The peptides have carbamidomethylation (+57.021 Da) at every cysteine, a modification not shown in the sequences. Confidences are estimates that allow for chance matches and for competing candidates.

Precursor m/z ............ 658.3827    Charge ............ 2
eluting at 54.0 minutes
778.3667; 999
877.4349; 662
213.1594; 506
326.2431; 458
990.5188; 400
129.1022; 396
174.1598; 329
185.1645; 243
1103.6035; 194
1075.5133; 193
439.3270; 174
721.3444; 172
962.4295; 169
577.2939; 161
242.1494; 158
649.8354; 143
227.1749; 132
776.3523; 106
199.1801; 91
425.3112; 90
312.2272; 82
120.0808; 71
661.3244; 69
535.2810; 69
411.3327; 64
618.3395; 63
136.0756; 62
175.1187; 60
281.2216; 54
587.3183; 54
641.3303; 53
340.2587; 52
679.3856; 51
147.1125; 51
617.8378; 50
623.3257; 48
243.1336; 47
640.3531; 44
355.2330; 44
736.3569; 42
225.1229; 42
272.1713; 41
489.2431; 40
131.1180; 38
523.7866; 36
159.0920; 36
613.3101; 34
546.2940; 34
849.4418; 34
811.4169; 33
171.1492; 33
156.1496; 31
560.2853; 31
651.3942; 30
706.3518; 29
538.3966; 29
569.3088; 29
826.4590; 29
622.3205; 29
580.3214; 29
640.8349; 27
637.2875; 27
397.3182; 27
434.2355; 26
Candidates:
- VLILVGGETTGTR, very high, 99%
PTMs: none
Formula: C57H102N16O19
Error: +0.1 ppm
Bonds covered: 8 of 12
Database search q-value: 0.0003
Observed mass: 1314.751 Da
Order not fixed by the main ion series: V1-L2, G7-E8, T10-T12
Fragment matches: y(1) = 175.1187, a(2) = 185.1645, int(LI-CO) = 199.1801, b(2) = 213.1594, int(LI) = 227.1749, b(3) = 326.2431, int(LIL) = 340.2587, a(4) = 411.3327, y(4) = 434.2355, b(4) = 439.3270, y(5) = 535.2810, b(5) = 538.3966, y(7) = 721.3444, y(8) = 778.3667, y(9) = 877.4349, y(10) = 990.5188, y(11) = 1103.6035

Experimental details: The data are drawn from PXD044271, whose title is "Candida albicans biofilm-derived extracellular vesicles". Source species: Candida albicans. Biofilm EVs (20 µg protein) lysed in SDS with sonication, TCA precipitated, SP3 bead cleanup, DTT/IAA, Trypsin/Lys-C digestion; nanoLC (PepMap C18) coupled to Q Exactive, data-dependent MS/MS, Mascot search against Swiss-Prot Fungi. Experimental condition: strain: SC5314; material: biofilm-derived extracellular vesicles; medium: RPMI 1640 with HEPES; time: 48 h biofilm growth. Proteins were proteolysed with trypsin. Acquired on Q Exactive HF.